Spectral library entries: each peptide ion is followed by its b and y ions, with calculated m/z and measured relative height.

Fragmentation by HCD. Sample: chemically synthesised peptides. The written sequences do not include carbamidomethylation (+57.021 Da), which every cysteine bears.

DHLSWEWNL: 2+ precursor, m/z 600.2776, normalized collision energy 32
768.331 ... 100 (b6); 253.093 ... 77 (b2); 366.177 ... 73 (b3);
453.209 ... 49 (b4); 639.289 ... 30 (b5); 246.145 ... 26 (y2);
132.102 ... 20 (y1); 954.410 ... 16 (b7); 1068.453 ... 11 (b8)

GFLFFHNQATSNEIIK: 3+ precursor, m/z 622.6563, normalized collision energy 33
205.097 ... 100 (b2); 627.826 ... 59 (y11++); 260.197 ... 47 (y2);
147.113 ... 41 (y1); 318.181 ... 35 (b3); 774.894 ... 35 (y13++);
804.446 ... 35 (y7); 831.436 ... 35 (y14++); 701.360 ... 26 (y12++);
703.398 ... 24 (y6); 1117.585 ... 24 (y10); 432.214 ... 21 (b7++);
875.483 ... 21 (y8); 373.281 ... 15 (y3); 1003.542 ... 9 (y9);
502.324 ... 6 (y4); 1254.644 ... 6 (y11)

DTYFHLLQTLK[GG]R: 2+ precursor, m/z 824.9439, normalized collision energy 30
872.531 ... 100 (y6); 985.615 ... 85 (y7); 561.841 ... 60 (y8++);
1122.674 ... 60 (y8); 759.447 ... 48 (y5); 664.273 ... 47 (b5);
777.357 ... 37 (b6); 631.389 ... 29 (y4); 635.375 ... 21 (y9++);
380.145 ... 20 (b3); 175.119 ... 18 (y1); 716.907 ... 17 (y10++);
767.430 ... 17 (y11++); 890.441 ... 15 (b7); 1018.499 ... 12 (b8);
1269.743 ... 12 (y9); 530.341 ... 9 (y3); 417.257 ... 7 (y2);
217.082 ... 6 (b2); 527.214 ... 5 (b4)

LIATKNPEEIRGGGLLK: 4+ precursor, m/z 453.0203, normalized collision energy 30
584.838 ... 100 (y11++); 705.907 ... 14 (y13++); 147.113 ... 12 (y1);
227.175 ... 11 (b2); 407.269 ... 7 (y8++); 528.302 ... 7 (y15+++);
504.623 ... 6 (y14+++); 536.311 ... 6 (y10++); 470.940 ... 5 (y13+++);
471.790 ... 5 (y9++); 1168.668 ... 5 (y11); 260.197 ... 4 (y2);
390.228 ... 4 (y11+++); 756.431 ... 4 (y14++); 298.213 ... 2 (b3);
791.949 ... 2 (y15++); 942.573 ... 2 (y9); 565.997 ... 1 (y16+++);
633.364 ... 1 (b11++); 813.531 ... 1 (y8); 1071.616 ... 1 (y10)

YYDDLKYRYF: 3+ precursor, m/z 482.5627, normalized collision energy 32
648.314 ... 100 (y4); 641.809 ... 64 (y9++); 776.409 ... 52 (y5);
560.277 ... 38 (y8++); 445.250 ... 22 (y6++); 502.764 ... 19 (y7++);
388.708 ... 16 (y5++); 889.493 ... 15 (y6); 485.251 ... 14 (y3);
1004.520 ... 13 (y7); 1119.547 ... 8 (y8); 166.086 ... 7 (y1);
327.134 ... 5 (b2); 329.150 ... 4 (y2); 442.161 ... 4 (b3);
559.269 ... 3 (b8++); 557.188 ... 2 (b4); 798.367 ... 2 (b6)

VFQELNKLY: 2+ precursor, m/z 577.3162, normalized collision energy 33
182.081 ... 100 (y1); 247.144 ... 65 (b2); 423.260 ... 41 (y3);
537.303 ... 33 (y4); 779.430 ... 32 (y6); 375.203 ... 31 (b3);
504.245 ... 31 (b4); 650.387 ... 24 (y5); 295.165 ... 23 (y2);
907.488 ... 22 (y7); 972.551 ... 19 (b8); 617.329 ... 16 (b5);
731.372 ... 11 (b6); 1054.557 ... 9 (y8); 859.467 ... 7 (b7);
454.248 ... 6 (y7++); 325.697 ... 4 (y5++); 527.782 ... 4 (y8++);
430.237 ... 2 (b7++)

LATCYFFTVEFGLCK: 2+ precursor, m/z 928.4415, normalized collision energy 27
1100.544 ... 100 (y9); 1247.613 ... 98 (y10); 953.476 ... 62 (y8);
1410.676 ... 61 (y11); 753.360 ... 47 (y6); 624.317 ... 34 (y5);
852.428 ... 32 (y7); 477.249 ... 31 (y4); 1570.707 ... 22 (y12);
185.128 ... 20 (b2); 307.143 ... 18 (y2); 286.176 ... 12 (b3);
1671.755 ... 12 (y13); 756.339 ... 9 (b6); 609.270 ... 8 (b5);
785.857 ... 8 (y12++); 836.381 ... 8 (y13++); 446.207 ... 7 (b4);
147.113 ... 6 (y1); 420.228 ... 6 (y3); 903.407 ... 3 (b7);
1232.566 ... 2 (b10)

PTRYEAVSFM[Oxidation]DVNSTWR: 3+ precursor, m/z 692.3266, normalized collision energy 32
663.321 ... 100 (y5); 877.416 ... 78 (y7); 718.352 ... 60 (b6);
817.420 ... 56 (b7); 762.389 ... 41 (y6); 904.452 ... 41 (b8);
549.278 ... 32 (y4); 647.315 ... 28 (b5); 175.119 ... 27 (y1);
1024.452 ... 20 (y8); 1051.521 ... 19 (b9); 359.680 ... 18 (b6++);
361.198 ... 12 (y2); 452.730 ... 12 (b8++); 657.295 ... 12 (b11++);
462.246 ... 11 (y3); 409.214 ... 6 (b7++); 1258.552 ... 6 (y10);
324.161 ... 5 (b5++); 355.209 ... 5 (b3); 1171.520 ... 5 (y9);
1313.583 ... 5 (b11); 199.108 ... 4 (b2); 518.272 ... 4 (b4);
526.264 ... 4 (b9++); 586.264 ... 3 (y9++); 599.782 ... 2 (b10++);
679.314 ... 2 (y11++); 1198.556 ... 2 (b10)

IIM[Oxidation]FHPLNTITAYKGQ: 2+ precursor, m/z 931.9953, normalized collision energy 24
1205.652 ... 100 (y11); 658.338 ... 75 (b5); 858.961 ... 75 (b15++);
1531.798 ... 75 (b13); 332.193 ... 62 (y3); 1368.734 ... 50 (b12);
495.256 ... 38 (y4); 667.341 ... 38 (y6); 818.911 ... 38 (y14++);
374.211 ... 25 (b3); 830.450 ... 25 (b14++); 1196.650 ... 25 (b10);
1342.711 ... 25 (y12); 566.293 ... 12 (y5); 684.871 ... 12 (b12++);
1297.697 ... 12 (b11)

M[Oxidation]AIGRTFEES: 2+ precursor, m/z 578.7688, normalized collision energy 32
825.374 ... 100 (y7); 938.458 ... 81 (y8); 219.080 ... 46 (b2);
332.164 ... 34 (b3); 922.445 ... 31 (b8); 1009.495 ... 29 (y9);
106.050 ... 19 (y1); 793.403 ... 15 (b7); 461.726 ... 7 (b8++);
1051.488 ... 7 (b9); 646.334 ... 6 (b6); 768.352 ... 5 (y6);
235.092 ... 4 (y2); 526.247 ... 4 (b9++); 545.286 ... 4 (b5);
397.205 ... 3 (b7++); 505.251 ... 2 (y9++)

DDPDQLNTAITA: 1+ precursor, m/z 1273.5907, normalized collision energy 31
684.284 ... 100 (b6); 571.199 ... 63 (b5); 970.411 ... 53 (b9);
899.374 ... 37 (b8); 798.326 ... 18 (b7); 1083.495 ... 14 (b10);
443.141 ... 13 (b4); 328.114 ... 10 (b3)

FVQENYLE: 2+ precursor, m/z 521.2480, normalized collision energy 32
148.060 ... 100 (y1); 781.352 ... 39 (b6); 618.288 ... 28 (b5);
261.145 ... 25 (y2); 375.203 ... 12 (b3); 504.245 ... 10 (b4);
247.144 ... 7 (b2)

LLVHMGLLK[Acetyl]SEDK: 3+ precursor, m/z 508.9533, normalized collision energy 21
649.842 ... 100 (y11++); 706.384 ... 38 (y12++); 648.320 ... 34 (y5);
478.214 ... 30 (y4); 764.449 ... 30 (b7); 381.206 ... 20 (y6++);
227.175 ... 15 (b2); 761.404 ... 14 (y6); 324.664 ... 12 (y5++);
651.365 ... 11 (b6); 524.323 ... 10 (b9++); 877.533 ... 8 (b8);
600.308 ... 7 (y10++); 382.728 ... 5 (b7++); 439.270 ... 5 (b8++);
437.748 ... 3 (y7++); 1062.550 ... 3 (y9); 147.113 ... 2 (y1);
262.140 ... 2 (y2); 931.509 ... 2 (y8)

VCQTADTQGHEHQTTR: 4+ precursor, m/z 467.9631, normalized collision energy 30
655.298 ... 100 (y11++); 741.340 ... 76 (y13++); 483.231 ... 75 (y8++);
597.784 ... 68 (y10++); 690.816 ... 63 (y12++); 260.106 ... 40 (b2);
454.720 ... 30 (y7++); 771.374 ... 29 (y6); 547.260 ... 27 (y9++);
642.332 ... 25 (y5); 505.273 ... 24 (y4); 965.455 ... 19 (y8);
489.213 ... 15 (b4); 460.880 ... 12 (y12+++); 175.119 ... 11 (y1);
398.859 ... 11 (y10+++); 377.214 ... 10 (y3); 590.592 ... 10 (y15+++);
494.562 ... 9 (y13+++); 675.277 ... 9 (b6); 797.339 ... 8 (b14++);
276.167 ... 7 (y2); 908.433 ... 7 (y7); 322.490 ... 6 (y8+++);
388.165 ... 6 (b3); 560.250 ... 6 (b5)